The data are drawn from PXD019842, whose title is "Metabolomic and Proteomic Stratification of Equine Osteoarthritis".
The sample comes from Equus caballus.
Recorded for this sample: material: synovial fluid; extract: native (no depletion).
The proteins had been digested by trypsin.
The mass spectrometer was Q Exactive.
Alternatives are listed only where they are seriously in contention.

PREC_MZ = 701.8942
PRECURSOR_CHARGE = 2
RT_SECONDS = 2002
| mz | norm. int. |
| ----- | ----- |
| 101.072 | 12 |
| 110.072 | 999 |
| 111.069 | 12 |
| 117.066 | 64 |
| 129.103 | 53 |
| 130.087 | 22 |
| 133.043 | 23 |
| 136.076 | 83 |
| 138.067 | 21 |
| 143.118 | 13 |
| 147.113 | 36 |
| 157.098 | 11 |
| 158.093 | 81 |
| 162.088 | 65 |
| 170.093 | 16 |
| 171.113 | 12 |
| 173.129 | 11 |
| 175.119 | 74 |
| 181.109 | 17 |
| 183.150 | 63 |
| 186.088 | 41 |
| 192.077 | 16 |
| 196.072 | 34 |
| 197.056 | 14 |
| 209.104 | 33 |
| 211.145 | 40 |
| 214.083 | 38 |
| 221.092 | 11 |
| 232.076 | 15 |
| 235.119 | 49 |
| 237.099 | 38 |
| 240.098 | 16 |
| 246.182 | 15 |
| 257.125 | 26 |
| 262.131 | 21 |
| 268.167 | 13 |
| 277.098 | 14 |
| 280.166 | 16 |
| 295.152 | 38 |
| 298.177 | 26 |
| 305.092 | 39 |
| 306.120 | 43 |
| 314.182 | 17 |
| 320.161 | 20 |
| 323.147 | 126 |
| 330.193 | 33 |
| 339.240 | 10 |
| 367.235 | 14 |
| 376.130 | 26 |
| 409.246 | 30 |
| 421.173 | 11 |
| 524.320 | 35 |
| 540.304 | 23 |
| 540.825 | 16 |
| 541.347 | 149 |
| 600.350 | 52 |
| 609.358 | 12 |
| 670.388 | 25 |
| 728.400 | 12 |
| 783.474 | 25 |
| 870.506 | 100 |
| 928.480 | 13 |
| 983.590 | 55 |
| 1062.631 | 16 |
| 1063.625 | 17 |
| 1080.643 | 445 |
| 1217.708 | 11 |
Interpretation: (+57.02)-GAHPLSIEPIGVR
Confidence in the match: medium, 70%
Could also be: another sequence or form (very low, 30%)
Measured neutral mass: 1401.774 Da
Assignments: imm(H) at 110.072; y(10) at 1080.643; y(5) at 541.347; b(3) at 323.147; y(8) at 870.506; a(2) at 158.093; y(1) at 175.119; internal PL-28 at 183.150; y(9) at 983.590; internal GV-28 at 129.103; y(11)-18^2+ at 600.350; internal HP at 235.119; b(2) at 186.088; internal PL at 211.145; a(3) at 295.152; y(5)-17 at 524.320; internal AH at 209.104; internal PLS at 298.177; y(6) at 670.388; y(7) at 783.474; internal PLSIE at 540.304; y(10)-17 at 1063.625; internal AH-28 at 181.109; y(3)-17 at 314.182; internal PLS-18 at 280.166; y(10)^2+ at 540.825; y(10)-18 at 1062.631; internal PIGV at 367.235; internal IG-28 at 143.118; internal PIG at 268.167; internal IG at 171.113; y(11)^2+ at 609.358; internal GV at 157.098; y(11) at 1217.708